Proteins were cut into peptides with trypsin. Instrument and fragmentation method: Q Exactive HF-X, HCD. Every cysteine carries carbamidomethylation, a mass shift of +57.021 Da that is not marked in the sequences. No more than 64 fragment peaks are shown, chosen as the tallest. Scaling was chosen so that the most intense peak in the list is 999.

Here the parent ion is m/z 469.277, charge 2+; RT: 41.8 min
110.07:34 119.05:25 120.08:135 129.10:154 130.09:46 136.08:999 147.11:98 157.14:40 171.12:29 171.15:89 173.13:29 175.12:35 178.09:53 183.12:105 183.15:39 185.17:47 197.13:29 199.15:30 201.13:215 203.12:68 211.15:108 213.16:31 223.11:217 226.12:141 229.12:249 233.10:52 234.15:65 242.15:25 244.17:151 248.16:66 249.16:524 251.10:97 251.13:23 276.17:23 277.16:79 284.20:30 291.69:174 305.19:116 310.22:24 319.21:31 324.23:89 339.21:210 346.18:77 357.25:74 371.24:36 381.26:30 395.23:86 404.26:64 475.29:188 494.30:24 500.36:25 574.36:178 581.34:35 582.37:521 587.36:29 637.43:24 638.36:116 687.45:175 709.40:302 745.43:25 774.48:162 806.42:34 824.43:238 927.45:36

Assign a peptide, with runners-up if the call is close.
YSLVAVASK (99%)

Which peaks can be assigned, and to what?
immonium Y (136.08) | a2 (223.11) | y5 (475.29) | y6 (574.36) | y7 (687.45) | y8 (774.48) | y1-H2O (129.10) | y3 (305.19) | y1 (147.11) | b3-H2O (346.18) | y2 (234.15) | y4 (404.26) | b2-H2O (233.10) | y1-NH3 (130.09) | int(SLVA) (371.24) | int(LVA) (284.20) | int(AVA) (242.15)
Probably co-isolated: LDAGSVFTK (2+), giving b2 (229.12) | y2 (248.16) | y4 (494.30) | y5 (581.34) | y6 (638.36) | y7 (709.40) | y8 (824.43)